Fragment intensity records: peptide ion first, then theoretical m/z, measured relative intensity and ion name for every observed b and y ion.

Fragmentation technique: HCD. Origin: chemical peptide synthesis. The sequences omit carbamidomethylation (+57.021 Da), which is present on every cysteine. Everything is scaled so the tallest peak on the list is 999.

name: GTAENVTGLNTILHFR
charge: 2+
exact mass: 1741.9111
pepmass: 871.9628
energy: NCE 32
mz        RA        label
-----------------------------
159.076   20        b(2)
175.119   90        y(1)
230.114   20        b(3)
322.187   130       y(2)
359.156   50        b(4)
459.246   220       y(3)
473.199   50        b(5)
586.333   40        y(10)^2
673.315   20        b(7)
685.414   70        y(5)
692.888   30        y(12)^2
757.410   30        y(13)^2
786.462   100       y(6)
792.928   30        y(14)^2
843.421   20        b(9)
900.505   270       y(7)
1013.589  110       y(8)
1070.611  549       y(9)
1171.658  999       y(10)
1270.727  190       y(11)
1384.770  170       y(12)
1421.738  10        b(14)
1513.812  30        y(13)

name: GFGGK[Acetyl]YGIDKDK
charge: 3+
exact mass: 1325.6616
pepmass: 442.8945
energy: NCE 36
mz        RA        label
-----------------------------
147.113   240       y(1)
205.097   250       b(2)
262.140   480       y(2)
390.235   519       y(3)
419.719   20        y(7)^2
504.772   100       y(8)^2
505.262   549       y(4)
533.272   60        b(10)^2
561.793   170       y(10)^2
618.346   170       y(5)
675.367   999       y(6)
838.430   929       y(7)

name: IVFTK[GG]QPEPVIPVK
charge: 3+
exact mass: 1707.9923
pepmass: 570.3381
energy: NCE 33
mz        RA        label
-----------------------------
147.113   160       y(1)
213.160   480       b(2)
246.181   40        y(2)
326.723   110       y(6)^2
343.234   999       y(3)
360.228   30        b(3)
416.240   10        b(6)^2
439.771   50        y(8)^2
456.318   140       y(4)
461.276   20        b(4)
555.386   30        y(5)
624.869   70        y(10)^2
652.439   729       y(6)
675.393   30        y(11)^2
748.927   60        y(12)^2
781.482   50        y(7)
798.461   30        y(13)^2
831.472   40        b(6)
878.535   699       y(8)
1006.593  80        y(9)
1057.568  20        b(8)
1154.620  50        b(9)
1248.731  30        y(10)

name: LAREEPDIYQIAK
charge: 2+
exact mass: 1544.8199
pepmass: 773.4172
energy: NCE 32
mz        RA        label
-----------------------------
147.113   354       y(1)
185.128   64        b(2)
218.150   548       y(2)
331.234   226       y(3)
406.201   97        b(7)^2
459.293   97        y(4)
462.743   193       b(8)^2
544.275   193       b(9)^2
599.315   226       b(5)
608.304   226       b(10)^2
622.356   97        y(5)
735.440   97        y(6)
811.394   999       b(7)
924.479   902       b(8)
947.520   64        y(8)
1087.542  612       b(9)
1215.600  774       b(10)
1328.684  193       b(11)
1399.722  129       b(12)

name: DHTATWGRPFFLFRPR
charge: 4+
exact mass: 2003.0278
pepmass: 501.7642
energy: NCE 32
mz        RA        label
-----------------------------
175.119   30        y(1)
253.093   519       b(2)
272.172   30        y(2)
354.141   40        b(3)
360.543   20        y(8)^3
418.250   10        y(6)^2
493.610   30        y(11)^3
527.293   120       y(12)^3
540.311   150       y(8)^2
550.972   390       y(13)^3
575.341   10        y(4)
584.655   999       y(14)^3
646.872   20        y(10)^2
658.812   10        b(11)^2
739.912   40        y(11)^2
790.436   60        y(12)^2
825.954   10        y(13)^2

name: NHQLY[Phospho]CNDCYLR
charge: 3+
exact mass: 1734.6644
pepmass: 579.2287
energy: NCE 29
mz        RA        label
-----------------------------
175.119   450       y(1)
252.109   270       b(2)
288.203   370       y(2)
368.644   150       b(5)^2
380.168   350       b(3)
451.266   470       y(3)
493.252   999       b(4)
500.702   40        y(7)^2
563.195   160       b(8)^2
611.297   639       y(4)
726.324   400       y(5)
736.281   749       b(5)
840.367   330       y(6)
896.312   60        b(6)
1000.398  140       y(7)
1125.382  50        b(8)

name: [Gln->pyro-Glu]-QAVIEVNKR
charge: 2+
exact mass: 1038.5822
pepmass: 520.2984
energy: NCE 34
mz        RA        label
-----------------------------
175.119   180       y(1)
183.076   30        b(2)
282.145   120       b(3)
303.214   50        y(2)
323.188   70        y(5)^2
379.730   330       y(6)^2
395.229   130       b(4)
417.257   210       y(3)
429.264   110       y(7)^2
464.782   20        y(8)^2
516.325   490       y(4)
524.271   40        b(5)
645.368   999       y(5)
758.452   340       y(6)
857.520   20        y(7)

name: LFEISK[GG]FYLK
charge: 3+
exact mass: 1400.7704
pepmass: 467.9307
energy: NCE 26
mz        RA        label
-----------------------------
147.113   490       y(1)
260.197   330       y(2)
261.160   629       b(2)
285.668   20        y(4)^2
390.202   440       b(3)
406.737   110       y(5)^2
416.732   20        b(6)^2
423.260   390       y(3)
450.253   370       y(6)^2
503.286   90        b(4)
506.795   390       y(7)^2
570.329   699       y(4)
571.316   500       y(8)^2
590.318   40        b(5)
644.850   999       y(9)^2
812.466   180       y(5)
832.456   20        b(6)
899.499   789       y(6)
979.525   30        b(7)
1012.583  330       y(7)
1141.625  40        y(8)
1142.588  100       b(8)

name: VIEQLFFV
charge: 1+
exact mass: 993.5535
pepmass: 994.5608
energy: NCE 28
mz        RA        label
-----------------------------
213.160   360       b(2)
265.155   160       y(2)
342.202   220       b(3)
412.223   30        y(3)
470.261   999       b(4)
583.345   889       b(5)
653.366   80        y(5)
730.413   490       b(6)
877.482   210       b(7)

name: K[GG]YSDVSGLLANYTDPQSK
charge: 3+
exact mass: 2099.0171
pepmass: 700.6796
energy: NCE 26
mz        RA        label
-----------------------------
136.074   120       Imm-Y
147.113   60        y(1)
234.145   90        y(2)
459.256   480       y(4)
482.740   320       b(8)^2
539.282   230       b(9)^2
568.783   50        y(10)^2
574.283   210       y(5)
574.801   130       b(10)^2
675.331   609       y(6)
697.352   40        y(13)^2
707.336   120       b(5)
713.354   150       b(12)^2
794.368   90        b(6)
838.394   330       y(7)
851.389   619       b(7)
952.437   669       y(8)
964.473   999       b(8)
1023.474  559       y(9)
1077.557  150       b(9)
1136.558  150       y(10)
1148.595  150       b(10)
1262.638  70        b(11)

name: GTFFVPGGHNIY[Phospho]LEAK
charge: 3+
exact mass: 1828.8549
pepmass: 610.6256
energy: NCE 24
mz        RA        label
-----------------------------
159.076   30        b(2)
218.150   20        y(2)
306.145   30        b(3)
453.213   40        b(4)
552.282   30        b(5)
591.271   30        y(10)^2
639.798   999       y(11)^2
689.332   260       y(12)^2
762.866   220       y(13)^2
763.377   130       b(8)
836.400   130       y(14)^2
1278.588  10        y(11)

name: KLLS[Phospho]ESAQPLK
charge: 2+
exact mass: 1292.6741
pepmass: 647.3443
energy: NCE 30
mz        RA        label
-----------------------------
147.113   383       y(1)
242.186   170       b(2)
260.197   138       y(2)
355.270   138       b(3)
357.250   999       y(3)
556.345   74        y(5)
643.377   181       y(6)
772.420   117       y(7)
809.380   96        b(7)
937.439   531       b(8)
939.418   170       y(8)
1052.502  106       y(9)
1147.576  117       b(10)
1165.586  159       y(10)

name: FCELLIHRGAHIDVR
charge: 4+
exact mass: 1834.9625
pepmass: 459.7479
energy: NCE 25
mz        RA        label
-----------------------------
175.119   10        y(1)
251.653   40        y(4)^2
274.187   400       y(2)
308.106   150       b(2)
354.197   30        y(9)^3
389.214   70        y(3)
391.892   60        y(10)^3
429.586   130       y(11)^3
437.149   40        b(3)
445.564   50        b(11)^3
462.262   30        y(8)^2
467.281   220       y(12)^3
502.298   60        y(4)
510.295   799       y(13)^3
521.601   70        b(13)^3
530.792   160       y(9)^2
550.233   20        b(4)
563.639   999       y(14)^3
587.334   200       y(10)^2
643.876   230       y(11)^2
667.843   80        b(11)^2
700.418   120       y(12)^2
764.939   10        y(13)^2

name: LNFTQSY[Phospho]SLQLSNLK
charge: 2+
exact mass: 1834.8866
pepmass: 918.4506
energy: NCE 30
mz        RA        label
-----------------------------
147.113   100       y(1)
228.134   959       b(2)
260.197   120       y(2)
374.240   180       y(3)
375.203   300       b(3)
461.272   689       y(4)
476.250   100       b(4)
574.356   490       y(5)
604.309   80        b(5)
680.829   100       y(11)^2
702.414   300       y(6)
731.353   100       y(12)^2
804.887   60        y(13)^2
815.499   180       y(7)
902.531   410       y(8)
934.371   30        b(7)
1145.560  320       y(9)
1232.592  999       y(10)
1262.545  20        b(10)
1360.651  30        y(11)
1461.698  340       y(12)
1462.661  90        b(12)
1608.767  70        y(13)